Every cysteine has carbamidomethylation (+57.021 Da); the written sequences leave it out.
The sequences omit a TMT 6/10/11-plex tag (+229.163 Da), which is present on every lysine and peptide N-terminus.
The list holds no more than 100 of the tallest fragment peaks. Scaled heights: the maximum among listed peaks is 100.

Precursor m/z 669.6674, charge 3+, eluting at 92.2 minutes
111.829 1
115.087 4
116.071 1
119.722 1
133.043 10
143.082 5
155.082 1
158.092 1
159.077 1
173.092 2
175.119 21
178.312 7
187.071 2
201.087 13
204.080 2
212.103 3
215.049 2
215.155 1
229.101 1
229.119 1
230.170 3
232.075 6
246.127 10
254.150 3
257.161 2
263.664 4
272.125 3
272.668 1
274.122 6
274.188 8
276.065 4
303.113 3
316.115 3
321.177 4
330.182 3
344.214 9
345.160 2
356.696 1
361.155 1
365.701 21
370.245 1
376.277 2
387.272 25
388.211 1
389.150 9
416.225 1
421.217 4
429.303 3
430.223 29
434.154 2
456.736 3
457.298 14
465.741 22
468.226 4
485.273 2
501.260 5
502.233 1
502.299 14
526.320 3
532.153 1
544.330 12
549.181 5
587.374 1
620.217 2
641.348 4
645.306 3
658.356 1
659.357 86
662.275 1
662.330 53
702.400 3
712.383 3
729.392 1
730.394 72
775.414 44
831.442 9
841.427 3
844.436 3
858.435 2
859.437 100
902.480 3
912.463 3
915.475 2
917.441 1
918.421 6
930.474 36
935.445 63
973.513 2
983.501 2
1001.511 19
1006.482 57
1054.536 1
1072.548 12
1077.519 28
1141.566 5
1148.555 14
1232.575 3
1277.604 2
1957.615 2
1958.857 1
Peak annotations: {"175.119": "y1", "274.188": "y2", "387.272": "y3", "502.299": "y4", "662.330": "y5", "775.414": "y6", "388.211": "y6^2", "935.445": "y7", "468.226": "y7^2", "1006.482": "y8", "1077.519": "y9", "1148.555": "y10", "1277.604": "y11", "344.214": "b1", "457.298": "b2", "544.330": "b3", "659.357": "b4", "730.394": "b5", "859.437": "b6", "930.474": "b7", "1001.511": "b8", "1072.548": "b9", "1232.575": "b10", "158.092": "y1-NH3", "257.161": "y2-NH3", "370.245": "y3-NH3", "485.273": "y4-NH3", "645.306": "y5-NH3", "917.441": "y7-H2O", "918.421": "y7-NH3", "526.320": "b3-H2O", "641.348": "b4-H2O", "712.383": "b5-H2O", "841.427": "b6-H2O", "912.463": "b7-H2O", "983.501": "b8-H2O", "1054.536": "b9-H2O", "429.303": "a2", "702.400": "a5", "831.442": "a6", "902.480": "a7", "973.513": "a8", "115.087": "int AA-CO", "143.082": "int AA", "159.077": "int DA-CO", "173.092": "int AE-CO", "187.071": "int DA", "201.087": "int AE", "204.080": "int AC-CO", "229.119": "int DL", "232.075": "int AC", "246.127": "int CL-CO", "272.125": "int AEA", "274.122": "int CL", "276.065": "int CD", "303.113": "int AAC", "316.115": "int DAE", "345.160": "int ACL", "389.150": "int LCD", "434.154": "int CLC", "502.233": "int LCDL", "549.181": "int CLCD", "133.043": "immonium C(cam)", "230.170": "cleaved tag"}
Putative peptide: NLSDAEAAACLCDLVR
Chance of being right: 0.99
Modifications: only the fixed ones
Monoisotopic mass: 2005.9764 Da
Intensity explained: 85%
Bonds covered: 15 of 15
Precursor neutral mass: 2005.980 Da

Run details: The sample analysed here came from Arabidopsis thaliana. The study asks how the phytochromobilin synthase gene HY2 takes part in the salt stress response of Arabidopsis. Seedlings of wild type (Col-4) and the hy2 mutant were treated with 200 mM NaCl or water (mock) for 5 h. Proteins were compared by TMT6-labelled quantitative proteomics with peptide pre-fractionation. Seedlings lysed in urea/SDS buffer, FASP digestion, TMT6 labelling, offline pre-fractionation on Ultimate 3000, nano-LC-MS/MS on Orbitrap Fusion Lumos with EASY-nLC; Proteome Discoverer 2.1 and Scaffold Q+. The sample: strain: Col-4; material: seedlings; genotype: wild type; medium: half-strength Murashige and Skoog, 1% sucrose, agar; fraction: 5. The protein sample was treated with trypsin for digestion. Mass spectrometer: Orbitrap Fusion Lumos. Fragmentation method: HCD.